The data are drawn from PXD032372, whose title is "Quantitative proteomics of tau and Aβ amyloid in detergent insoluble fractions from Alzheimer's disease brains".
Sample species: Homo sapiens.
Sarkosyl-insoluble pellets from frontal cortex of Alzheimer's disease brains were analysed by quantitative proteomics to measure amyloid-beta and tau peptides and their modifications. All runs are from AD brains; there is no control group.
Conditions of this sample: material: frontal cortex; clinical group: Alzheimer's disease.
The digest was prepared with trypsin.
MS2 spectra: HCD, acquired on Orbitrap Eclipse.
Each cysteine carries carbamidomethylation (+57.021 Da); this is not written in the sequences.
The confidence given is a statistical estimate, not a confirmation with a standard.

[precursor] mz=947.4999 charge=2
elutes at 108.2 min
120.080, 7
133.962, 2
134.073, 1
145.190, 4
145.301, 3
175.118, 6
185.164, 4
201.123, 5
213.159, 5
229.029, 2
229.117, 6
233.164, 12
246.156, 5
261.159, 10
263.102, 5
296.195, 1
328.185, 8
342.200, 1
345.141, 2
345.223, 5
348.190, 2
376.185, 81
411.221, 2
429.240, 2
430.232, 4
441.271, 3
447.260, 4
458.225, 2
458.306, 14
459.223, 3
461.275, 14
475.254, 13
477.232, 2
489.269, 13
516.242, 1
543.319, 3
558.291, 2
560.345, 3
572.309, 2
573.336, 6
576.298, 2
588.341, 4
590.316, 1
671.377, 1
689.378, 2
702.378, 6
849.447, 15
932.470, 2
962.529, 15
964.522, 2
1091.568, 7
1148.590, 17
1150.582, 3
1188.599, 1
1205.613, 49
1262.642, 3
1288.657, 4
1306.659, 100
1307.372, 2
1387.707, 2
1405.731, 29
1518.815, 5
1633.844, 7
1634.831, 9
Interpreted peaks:
175.118 y1 +R
246.156 y2 +A
345.223 y3 +V
458.306 y4 +I
573.336 y5 +D
702.378 y6 +E
849.447 y7 +F
962.529 y8 +L
1091.568 y9 +E
1148.590 y10 +G
1205.613 y11 +G
1306.659 y12 +T
1405.731 y13 +V
1518.815 y14 +L
1633.844 y15 +D
261.159 b2 +IF
376.185 b3 +D
489.269 b4 +L
588.341 b5 +V
689.378 b6 +T
932.470 b9 +GGE
1188.599 y11-NH3
1288.657 y12-H2O
1387.707 y13-H2O
671.377 b6-H2O
233.164 a2
348.190 a3
461.275 a4
560.345 a5
185.164 LV-CO internal
201.123 VT internal
213.159 LV internal
229.117 DL internal
263.102 FD internal
328.185 DLV internal
345.141 TGGE internal
475.254 FDLV internal
120.080 F immonium
ID: IFDLVTGGELFEDIVAR, probability 0.99
Modifications: none
Intensity explained: 88%
Organism: Homo sapiens
Measured neutral mass: 1892.985 Da
Specificity: one end was not made by the enzyme